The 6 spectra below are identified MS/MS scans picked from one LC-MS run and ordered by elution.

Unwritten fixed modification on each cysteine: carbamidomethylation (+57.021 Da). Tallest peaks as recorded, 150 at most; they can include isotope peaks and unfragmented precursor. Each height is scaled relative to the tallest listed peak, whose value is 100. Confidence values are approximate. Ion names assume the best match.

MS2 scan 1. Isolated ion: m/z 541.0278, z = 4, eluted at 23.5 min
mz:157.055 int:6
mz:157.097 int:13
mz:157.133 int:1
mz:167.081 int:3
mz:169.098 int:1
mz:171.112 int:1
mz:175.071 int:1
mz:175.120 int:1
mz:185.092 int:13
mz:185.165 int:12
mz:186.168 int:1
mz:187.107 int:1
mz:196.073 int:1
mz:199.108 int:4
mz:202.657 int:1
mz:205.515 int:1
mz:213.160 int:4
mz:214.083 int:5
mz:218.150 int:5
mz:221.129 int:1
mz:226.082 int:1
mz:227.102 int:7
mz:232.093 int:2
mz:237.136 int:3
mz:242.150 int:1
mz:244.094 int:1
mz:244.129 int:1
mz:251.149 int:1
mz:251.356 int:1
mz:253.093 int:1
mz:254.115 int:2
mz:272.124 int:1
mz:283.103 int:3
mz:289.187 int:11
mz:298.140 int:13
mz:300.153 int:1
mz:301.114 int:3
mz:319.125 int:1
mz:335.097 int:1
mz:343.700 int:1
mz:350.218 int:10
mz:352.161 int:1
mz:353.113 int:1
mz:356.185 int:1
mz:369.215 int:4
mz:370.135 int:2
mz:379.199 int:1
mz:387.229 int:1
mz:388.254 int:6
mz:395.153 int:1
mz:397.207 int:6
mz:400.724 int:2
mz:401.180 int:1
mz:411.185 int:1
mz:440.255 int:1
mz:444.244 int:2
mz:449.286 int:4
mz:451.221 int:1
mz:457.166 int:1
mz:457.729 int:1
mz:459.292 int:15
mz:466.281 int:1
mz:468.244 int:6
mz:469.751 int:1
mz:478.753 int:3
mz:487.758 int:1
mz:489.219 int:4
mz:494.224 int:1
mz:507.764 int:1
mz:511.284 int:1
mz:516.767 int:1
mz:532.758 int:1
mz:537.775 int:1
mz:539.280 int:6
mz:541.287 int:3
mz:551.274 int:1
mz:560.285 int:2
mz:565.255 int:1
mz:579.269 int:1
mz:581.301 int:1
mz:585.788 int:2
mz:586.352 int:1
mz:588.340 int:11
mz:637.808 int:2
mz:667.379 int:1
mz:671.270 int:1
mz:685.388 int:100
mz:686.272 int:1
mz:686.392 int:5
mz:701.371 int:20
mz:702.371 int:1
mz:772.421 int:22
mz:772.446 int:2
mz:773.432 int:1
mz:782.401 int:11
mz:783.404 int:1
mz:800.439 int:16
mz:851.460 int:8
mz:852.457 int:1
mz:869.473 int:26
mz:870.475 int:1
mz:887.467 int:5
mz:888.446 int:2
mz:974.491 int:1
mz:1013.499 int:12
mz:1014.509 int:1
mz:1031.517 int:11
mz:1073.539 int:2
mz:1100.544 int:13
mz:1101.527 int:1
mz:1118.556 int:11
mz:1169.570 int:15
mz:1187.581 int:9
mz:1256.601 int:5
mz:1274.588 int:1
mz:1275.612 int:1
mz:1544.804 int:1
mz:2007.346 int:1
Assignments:
157.097  internal SP-CO
167.081  internal SP-H2O
169.098  internal VS-H2O
171.112  internal AV
175.071  internal SS
185.092  internal SP
185.165  a2
186.168  a2 13C
187.107  internal VS
199.108  internal PE-CO
213.160  b2
214.083  internal SSG-H2O
218.150  y2
227.102  internal PE
232.093  internal SSG
237.136  internal HV
242.150  internal AVA
251.149  internal LH
253.093  internal HD
254.115  internal SSP-H2O
272.124  internal SSP
289.187  y3
298.140  internal PEA
300.153  internal EAV
319.125  internal SSGS
350.218  b3
352.161  internal VHD
388.254  y4
397.207  internal PEAV
400.724  b7^2+
411.185  internal PSPE
444.244  b8^2+
449.286  b4
459.292  y5
468.244  internal PEAVA
469.751  y10-H2O^2+
478.753  y10^2+
487.758  b9^2+
489.219  internal HVHD
539.280  internal PEAVAA
585.788  y13-NH3^2+
586.352  b5
588.340  y6
637.808  y14^2+
667.379  y7-H2O
685.388  y7
686.392  y7 13C
701.371  b6
702.371  b6 13C
772.421  y8
772.446  a7
800.439  b7
851.460  y9-H2O
852.457  y9-H2O 13C
869.473  y9
870.475  y9 13C
887.467  b8
974.491  b9
1013.499  b10-H2O
1014.509  b10-H2O 13C
1031.517  b10
1100.544  b11-H2O
1118.556  b11
1169.570  y13-H2O
1187.581  y13
1256.601  y14-H2O
1274.588  b13-H2O
Potential peptides:
  VLHVHDVSSGSSSPSPEAVAAK, 0.99
Chemical formula: C92H149N27O33; Theoretical neutral mass: 2160.0811 Da; Organism: Sordaria macrospora; Residues the ladder does not order: V1-L2, A21-K22

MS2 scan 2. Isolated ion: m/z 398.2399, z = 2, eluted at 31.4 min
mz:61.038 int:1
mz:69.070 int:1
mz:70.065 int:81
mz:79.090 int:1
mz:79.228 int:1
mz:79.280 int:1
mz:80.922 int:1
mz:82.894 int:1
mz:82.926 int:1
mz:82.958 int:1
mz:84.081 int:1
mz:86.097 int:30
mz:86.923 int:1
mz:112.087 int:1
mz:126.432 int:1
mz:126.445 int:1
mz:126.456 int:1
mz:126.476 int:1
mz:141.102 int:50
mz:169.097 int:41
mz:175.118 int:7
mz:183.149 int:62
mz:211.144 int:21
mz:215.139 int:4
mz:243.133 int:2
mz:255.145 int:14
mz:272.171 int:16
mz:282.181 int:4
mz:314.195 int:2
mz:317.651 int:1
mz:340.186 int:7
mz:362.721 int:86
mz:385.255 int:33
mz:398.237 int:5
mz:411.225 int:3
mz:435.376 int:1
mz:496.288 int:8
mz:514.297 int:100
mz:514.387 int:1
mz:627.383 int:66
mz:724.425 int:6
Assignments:
70.065  immonium P
86.097  immonium L/I
112.087  immonium R-NH3
141.102  a2
169.097  b2
175.118  y1
183.149  internal PI-CO
211.144  internal PI
215.139  internal IE-CO
243.133  internal IE
255.145  y2-NH3
272.171  y2
282.181  b3
314.195  y5^2+
340.186  internal PIE
362.721  y6^2+
385.255  y3
398.237  precursor^2+
411.225  b4
496.288  y4-H2O
514.297  y4
627.383  y5
Potential peptides:
  APIEIPR, 0.99
Chemical formula: C36H62N10O10; Theoretical neutral mass: 794.4650 Da; Organism: Sordaria macrospora; Residues the ladder does not order: none

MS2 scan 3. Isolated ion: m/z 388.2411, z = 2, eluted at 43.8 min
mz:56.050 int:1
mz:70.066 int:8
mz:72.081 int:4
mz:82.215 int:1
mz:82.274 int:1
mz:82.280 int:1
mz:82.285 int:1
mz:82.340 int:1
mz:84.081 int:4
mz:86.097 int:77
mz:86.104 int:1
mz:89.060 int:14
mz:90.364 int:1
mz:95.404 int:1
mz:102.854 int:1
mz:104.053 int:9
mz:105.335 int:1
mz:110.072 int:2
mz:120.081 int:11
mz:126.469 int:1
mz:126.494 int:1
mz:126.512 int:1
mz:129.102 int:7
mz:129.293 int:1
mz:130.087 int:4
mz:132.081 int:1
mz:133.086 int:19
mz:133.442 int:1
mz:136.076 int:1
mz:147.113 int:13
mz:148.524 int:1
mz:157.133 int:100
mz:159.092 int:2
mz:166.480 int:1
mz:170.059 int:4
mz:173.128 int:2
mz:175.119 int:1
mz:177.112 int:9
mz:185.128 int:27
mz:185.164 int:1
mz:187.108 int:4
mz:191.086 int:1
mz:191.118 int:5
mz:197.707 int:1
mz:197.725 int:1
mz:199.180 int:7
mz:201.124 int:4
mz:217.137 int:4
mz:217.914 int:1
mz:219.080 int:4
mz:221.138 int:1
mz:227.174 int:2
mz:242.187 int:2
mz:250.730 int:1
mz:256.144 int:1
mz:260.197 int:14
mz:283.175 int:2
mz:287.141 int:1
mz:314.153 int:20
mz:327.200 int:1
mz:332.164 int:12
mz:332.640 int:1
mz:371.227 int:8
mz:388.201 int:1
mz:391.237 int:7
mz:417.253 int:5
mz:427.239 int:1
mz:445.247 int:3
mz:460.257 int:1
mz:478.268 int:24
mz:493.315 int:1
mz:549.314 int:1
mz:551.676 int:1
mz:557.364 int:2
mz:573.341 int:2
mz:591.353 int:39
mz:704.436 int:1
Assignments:
84.081  immonium K-NH3
86.097  immonium L/I
104.053  immonium M
129.102  y1-H2O
130.087  y1-NH3
147.113  y1
157.133  a2
173.128  internal LS-CO
185.128  b2
191.086  internal SM-CO
199.180  internal LL-CO
201.124  internal LS
219.080  internal SM
227.174  internal LL
242.187  y2-H2O
260.197  y2
314.153  internal LSM-H2O
332.164  internal LSM
391.237  y3
445.247  internal LLSM
460.257  y4-H2O
478.268  y4
573.341  y5-H2O
591.353  y5
704.436  y6
Potential peptides:
  ALLSMIK, 0.99
Chemical formula: C35H66N8O9S; Theoretical neutral mass: 774.4673 Da; Organism: Sordaria macrospora; Residues the ladder does not order: none

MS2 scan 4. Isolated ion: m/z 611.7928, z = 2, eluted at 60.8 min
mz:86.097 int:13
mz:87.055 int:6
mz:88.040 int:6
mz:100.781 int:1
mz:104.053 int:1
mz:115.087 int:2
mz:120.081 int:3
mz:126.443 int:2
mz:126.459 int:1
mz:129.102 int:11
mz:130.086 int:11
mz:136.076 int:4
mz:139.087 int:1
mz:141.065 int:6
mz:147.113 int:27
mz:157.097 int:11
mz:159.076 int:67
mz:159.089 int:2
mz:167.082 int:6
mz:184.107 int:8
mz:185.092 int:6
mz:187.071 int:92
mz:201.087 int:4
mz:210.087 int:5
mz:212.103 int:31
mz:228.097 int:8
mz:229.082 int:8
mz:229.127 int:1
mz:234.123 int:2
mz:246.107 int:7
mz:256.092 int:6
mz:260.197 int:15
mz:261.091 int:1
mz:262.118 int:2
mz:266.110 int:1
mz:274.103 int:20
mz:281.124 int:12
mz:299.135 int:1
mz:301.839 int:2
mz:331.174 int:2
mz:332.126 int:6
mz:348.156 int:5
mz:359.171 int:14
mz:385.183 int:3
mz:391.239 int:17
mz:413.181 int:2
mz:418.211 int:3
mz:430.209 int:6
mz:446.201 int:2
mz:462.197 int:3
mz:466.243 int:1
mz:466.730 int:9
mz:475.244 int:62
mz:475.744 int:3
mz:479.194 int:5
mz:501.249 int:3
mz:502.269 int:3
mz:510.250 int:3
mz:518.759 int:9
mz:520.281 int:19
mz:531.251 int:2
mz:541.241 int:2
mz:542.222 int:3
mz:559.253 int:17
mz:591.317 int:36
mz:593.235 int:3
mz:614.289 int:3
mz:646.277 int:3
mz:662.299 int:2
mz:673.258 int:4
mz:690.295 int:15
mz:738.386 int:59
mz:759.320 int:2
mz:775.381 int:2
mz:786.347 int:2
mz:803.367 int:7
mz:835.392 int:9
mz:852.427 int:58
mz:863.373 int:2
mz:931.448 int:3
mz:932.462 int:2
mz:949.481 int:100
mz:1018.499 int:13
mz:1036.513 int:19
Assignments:
86.097  immonium L/I
87.055  immonium N
88.040  a1
104.053  immonium M
120.081  immonium F
129.102  y1-H2O
130.086  y1-NH3
147.113  y1
157.097  internal SP-CO
159.076  a2
167.082  internal SP-H2O
184.107  internal PN-CO
185.092  internal SP
187.071  b2
201.087  internal AE
212.103  internal PN
234.123  internal NF-CO
246.107  a3
256.092  b3-H2O
260.197  y2
261.091  internal EM
262.118  internal NF
274.103  b3
281.124  internal SPN-H2O
299.135  internal SPN
332.126  internal AEM
348.156  internal FAE
359.171  internal PNF
391.239  y3
430.209  internal PNFA
446.201  internal SPNF
462.197  internal NFAE
466.243  y8-H2O^2+
466.730  y8-NH3^2+
475.244  y8^2+
475.744  y8^2+ 13C
479.194  internal FAEM
502.269  y4-H2O
510.250  y9-NH3^2+
518.759  y9^2+
520.281  y4
559.253  internal PNFAE
591.317  y5
690.295  internal PNFAEM
738.386  y6
852.427  y7
949.481  y8
1018.499  y9-H2O
1036.513  y9
Potential peptides:
  DASPNFAEMLK, 0.99
Chemical formula: C53H83N13O18S; Theoretical neutral mass: 1221.5700 Da; Organism: Sordaria macrospora; Residues the ladder does not order: D1-A2

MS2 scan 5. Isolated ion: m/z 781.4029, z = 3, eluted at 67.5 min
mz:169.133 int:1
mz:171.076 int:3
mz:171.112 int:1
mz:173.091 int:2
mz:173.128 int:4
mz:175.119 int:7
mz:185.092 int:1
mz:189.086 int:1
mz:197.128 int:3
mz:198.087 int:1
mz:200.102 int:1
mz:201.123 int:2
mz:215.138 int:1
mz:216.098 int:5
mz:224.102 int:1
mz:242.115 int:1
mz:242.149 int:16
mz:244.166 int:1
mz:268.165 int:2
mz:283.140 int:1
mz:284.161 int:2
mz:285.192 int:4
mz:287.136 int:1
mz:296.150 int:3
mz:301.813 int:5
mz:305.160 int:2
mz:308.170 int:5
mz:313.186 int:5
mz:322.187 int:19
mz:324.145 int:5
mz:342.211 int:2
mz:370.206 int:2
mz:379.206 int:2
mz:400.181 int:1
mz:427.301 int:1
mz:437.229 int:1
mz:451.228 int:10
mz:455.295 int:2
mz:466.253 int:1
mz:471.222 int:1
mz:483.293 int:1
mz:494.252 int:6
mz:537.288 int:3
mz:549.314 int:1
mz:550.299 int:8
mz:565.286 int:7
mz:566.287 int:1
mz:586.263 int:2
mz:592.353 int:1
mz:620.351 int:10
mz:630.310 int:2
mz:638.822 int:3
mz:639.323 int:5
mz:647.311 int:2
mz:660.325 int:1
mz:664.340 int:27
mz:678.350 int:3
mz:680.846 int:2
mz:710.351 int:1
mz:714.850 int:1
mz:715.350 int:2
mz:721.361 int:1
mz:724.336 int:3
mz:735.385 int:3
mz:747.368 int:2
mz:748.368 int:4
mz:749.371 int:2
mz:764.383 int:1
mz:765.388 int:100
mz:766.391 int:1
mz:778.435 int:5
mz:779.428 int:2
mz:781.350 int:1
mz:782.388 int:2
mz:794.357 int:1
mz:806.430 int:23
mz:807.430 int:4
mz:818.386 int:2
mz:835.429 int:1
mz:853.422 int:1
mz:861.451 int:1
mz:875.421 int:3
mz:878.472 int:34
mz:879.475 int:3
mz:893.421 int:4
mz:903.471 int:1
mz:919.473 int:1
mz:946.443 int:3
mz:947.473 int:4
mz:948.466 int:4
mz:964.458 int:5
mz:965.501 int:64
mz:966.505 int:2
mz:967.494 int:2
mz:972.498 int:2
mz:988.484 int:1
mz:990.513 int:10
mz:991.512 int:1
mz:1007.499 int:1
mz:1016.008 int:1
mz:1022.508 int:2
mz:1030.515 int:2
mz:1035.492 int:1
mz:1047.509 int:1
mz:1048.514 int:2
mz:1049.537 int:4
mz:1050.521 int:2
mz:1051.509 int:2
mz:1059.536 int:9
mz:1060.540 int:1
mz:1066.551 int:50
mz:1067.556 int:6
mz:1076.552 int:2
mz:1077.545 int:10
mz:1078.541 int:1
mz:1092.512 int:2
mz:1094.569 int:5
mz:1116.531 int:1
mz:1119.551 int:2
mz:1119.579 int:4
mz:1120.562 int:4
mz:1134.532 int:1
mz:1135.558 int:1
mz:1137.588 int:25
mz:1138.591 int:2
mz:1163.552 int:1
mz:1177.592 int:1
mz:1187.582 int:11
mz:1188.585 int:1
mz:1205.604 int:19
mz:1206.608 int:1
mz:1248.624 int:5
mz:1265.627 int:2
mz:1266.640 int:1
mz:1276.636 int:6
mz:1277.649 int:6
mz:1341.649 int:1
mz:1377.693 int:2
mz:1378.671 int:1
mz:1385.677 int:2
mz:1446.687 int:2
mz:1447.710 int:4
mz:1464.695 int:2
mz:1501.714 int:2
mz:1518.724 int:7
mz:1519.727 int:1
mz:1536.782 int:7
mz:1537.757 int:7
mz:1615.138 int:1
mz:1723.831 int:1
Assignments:
171.076  internal TS-H2O
171.112  internal GL
173.091  internal AT
173.128  internal SI-CO
175.119  y1
185.092  internal PS
189.086  internal TS
197.128  internal IT-H2O
198.087  internal SQ-H2O
200.102  internal QA
201.123  internal SI
215.138  internal IT
216.098  internal SQ
242.149  b3
285.192  a4
287.136  internal SQA
296.150  internal HW-CO
305.160  y2-NH3
308.170  internal GIH
313.186  b4
322.187  y2
324.145  internal HW
342.211  a5
370.206  b5
379.206  internal AGIH
400.181  internal PSSQ
437.229  internal IHW
451.228  y3
455.295  a6
471.222  internal PSSQA
483.293  b6
494.252  internal GIHW
550.299  y4
592.353  a7
620.351  b7
630.310  b13-NH3^2+
638.822  b13^2+
647.311  y5-NH3
664.340  y5
748.368  y6-NH3
749.371  y6-NH3 13C
765.388  y6
766.391  y6 13C
778.435  a8
806.430  b8
807.430  b8 13C
861.451  y7-NH3
878.472  y7
879.475  y7 13C
965.501  y8
966.505  y8 13C
972.498  b10-H2O
990.513  b10
991.512  b10 13C
1059.536  b11-H2O
1060.540  b11-H2O 13C
1066.551  y9
1067.556  y9 13C
1077.545  b11
1078.541  b11 13C
1119.579  y10-H2O
1120.562  y10-NH3
1137.588  y10
1138.591  y10 13C
1187.582  b12-H2O
1188.585  b12-H2O 13C
1205.604  b12
1206.608  b12 13C
1248.624  y11-NH3
1276.636  b13
1277.649  b13 13C
1377.693  b14
Potential peptides:
  AGLAGIHWPSSQATSITNVEFR, 0.99
Chemical formula: C104H160N30O32; Theoretical neutral mass: 2341.1815 Da; Organism: Sordaria macrospora; Residues the ladder does not order: A1-L3, P9-S10

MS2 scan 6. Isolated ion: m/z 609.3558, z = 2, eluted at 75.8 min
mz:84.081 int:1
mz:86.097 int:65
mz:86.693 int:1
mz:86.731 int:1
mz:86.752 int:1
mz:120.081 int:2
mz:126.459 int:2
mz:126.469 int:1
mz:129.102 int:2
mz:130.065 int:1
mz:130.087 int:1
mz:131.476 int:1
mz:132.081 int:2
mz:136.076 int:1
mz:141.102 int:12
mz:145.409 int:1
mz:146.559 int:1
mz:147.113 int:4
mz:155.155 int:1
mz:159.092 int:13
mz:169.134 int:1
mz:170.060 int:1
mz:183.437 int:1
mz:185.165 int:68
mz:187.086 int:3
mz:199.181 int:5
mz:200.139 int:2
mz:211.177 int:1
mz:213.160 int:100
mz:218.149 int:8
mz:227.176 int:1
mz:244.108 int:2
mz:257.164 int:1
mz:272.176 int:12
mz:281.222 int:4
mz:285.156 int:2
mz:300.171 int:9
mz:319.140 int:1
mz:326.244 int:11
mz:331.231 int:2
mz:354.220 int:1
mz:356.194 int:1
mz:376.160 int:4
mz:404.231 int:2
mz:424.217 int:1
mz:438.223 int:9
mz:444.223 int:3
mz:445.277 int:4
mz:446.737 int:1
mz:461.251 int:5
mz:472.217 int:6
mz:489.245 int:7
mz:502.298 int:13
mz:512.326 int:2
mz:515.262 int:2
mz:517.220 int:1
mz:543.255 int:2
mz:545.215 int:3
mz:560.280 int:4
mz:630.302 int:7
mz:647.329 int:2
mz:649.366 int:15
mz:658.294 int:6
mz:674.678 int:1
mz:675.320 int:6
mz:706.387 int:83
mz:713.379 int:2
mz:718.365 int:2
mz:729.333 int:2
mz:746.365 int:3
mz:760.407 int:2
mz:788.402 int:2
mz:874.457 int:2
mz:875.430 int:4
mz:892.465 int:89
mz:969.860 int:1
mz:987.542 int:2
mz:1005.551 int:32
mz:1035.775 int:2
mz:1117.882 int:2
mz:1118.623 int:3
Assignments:
84.081  immonium K-NH3
86.097  immonium L/I
120.081  immonium F
129.102  y1-H2O
130.087  y1-NH3
147.113  y1
159.092  immonium W
185.165  a2
199.181  internal LI-CO
200.139  y2-H2O
213.160  b2
218.149  y2
227.176  internal LI
244.108  internal WG
272.176  internal IW-CO
285.156  internal GNI
300.171  internal IW
319.140  internal FGN
326.244  b3
331.231  y3
356.194  internal GNIA
376.160  internal GFGN
438.223  y8-NH3^2+
445.277  y4
446.737  y8^2+
502.298  y5
512.326  b4
649.366  y6
706.387  y7
892.465  y8
1005.551  y9
Potential peptides:
  VLIWGFGNIAK, 0.99
Chemical formula: C60H92N14O13; Theoretical neutral mass: 1216.6968 Da; Organism: Sordaria macrospora; Residues the ladder does not order: V1-L2

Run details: Organism of origin: Sordaria macrospora. Sample details: strain: R19027 (wild type); genotype: wild type; genome: PRJNA391581; material: mycelium; time: 7 days; medium: BMM liquid medium; method: trypsin digestion, pH 8. Proteolysis: trypsin.